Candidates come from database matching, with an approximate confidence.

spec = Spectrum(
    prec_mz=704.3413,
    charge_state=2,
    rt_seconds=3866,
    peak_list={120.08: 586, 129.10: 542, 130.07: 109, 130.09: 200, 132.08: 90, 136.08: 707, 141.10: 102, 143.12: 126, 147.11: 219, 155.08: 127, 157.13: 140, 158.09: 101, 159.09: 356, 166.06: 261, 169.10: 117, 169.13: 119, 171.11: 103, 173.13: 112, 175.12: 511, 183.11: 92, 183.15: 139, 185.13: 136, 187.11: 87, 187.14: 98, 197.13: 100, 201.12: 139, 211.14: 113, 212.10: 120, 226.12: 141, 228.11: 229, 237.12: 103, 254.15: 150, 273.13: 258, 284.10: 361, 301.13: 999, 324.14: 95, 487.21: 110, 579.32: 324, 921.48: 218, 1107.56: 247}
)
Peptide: YHWGVADYLQR
Confidence: moderate, 70%
Next best: another sequence or form (very weak, 30%)
Peaks accounted for:
- 301.13: b2
- 136.08: Imm-Y
- 175.12: y1
- 159.09: Imm-W
- 579.32: y4
- 273.13: a2
- 1107.56: y9
- 921.48: y8
- 143.12: internal VA-CO
- 487.21: b3
- 171.11: internal VA
- 158.09: y1-NH3
- 324.14: internal HW

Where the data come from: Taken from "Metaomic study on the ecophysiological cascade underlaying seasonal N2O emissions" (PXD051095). Recorded for this sample: organism: wastewater treatment plant microbial community; extract: total protein, tryptic peptides. The digest was prepared with trypsin. Spectra from Q Exactive Plus, fragmentation method HCD.